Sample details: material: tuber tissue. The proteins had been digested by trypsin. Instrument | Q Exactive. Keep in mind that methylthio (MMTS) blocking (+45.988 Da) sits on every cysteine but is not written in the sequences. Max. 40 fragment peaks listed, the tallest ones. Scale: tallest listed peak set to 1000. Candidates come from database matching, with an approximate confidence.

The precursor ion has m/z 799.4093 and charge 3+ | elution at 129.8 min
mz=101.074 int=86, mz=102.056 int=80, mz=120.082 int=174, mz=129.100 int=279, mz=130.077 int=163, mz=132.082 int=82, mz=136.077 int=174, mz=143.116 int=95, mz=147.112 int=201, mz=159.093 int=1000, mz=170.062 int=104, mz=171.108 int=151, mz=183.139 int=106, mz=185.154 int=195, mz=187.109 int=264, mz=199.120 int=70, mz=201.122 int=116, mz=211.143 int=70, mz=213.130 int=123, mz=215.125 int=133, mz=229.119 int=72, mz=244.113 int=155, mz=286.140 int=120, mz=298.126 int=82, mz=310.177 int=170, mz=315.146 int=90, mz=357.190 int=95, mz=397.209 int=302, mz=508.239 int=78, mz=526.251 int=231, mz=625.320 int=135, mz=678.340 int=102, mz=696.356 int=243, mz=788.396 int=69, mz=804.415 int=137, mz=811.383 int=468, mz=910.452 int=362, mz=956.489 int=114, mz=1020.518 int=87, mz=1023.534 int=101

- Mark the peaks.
  102.056: Imm-E, 136.077: Imm-Y, 143.116: a2, 147.112: y1, 159.093: Imm-W, 201.122: internal VE-CO, 211.143: internal PL, 229.119: internal VE, 286.140: internal VDA, 310.177: y2, 315.146: internal WQ, 357.190: b3, 397.209: y3, 508.239: y4-H2O, 526.251: y4, 625.320: y5, 678.340: y6-H2O, 696.356: y6, 788.396: y14-NH3²⁺, 804.415: b6, 811.383: y7, 910.452: y8, 956.489: y16²⁺, 1020.518: y17²⁺, 1023.534: y9

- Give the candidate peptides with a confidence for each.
  LGWQYRPLEETLVDAVESYK
ID confidence: almost certain

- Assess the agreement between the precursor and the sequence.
  0.0 ppm, based on a calculated m/z of 799.4093.

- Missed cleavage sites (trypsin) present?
  Missed cleavages: none.

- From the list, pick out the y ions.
  y1, y2, y3, y4, y5, y6, y7, y8, y9, y16 and y17.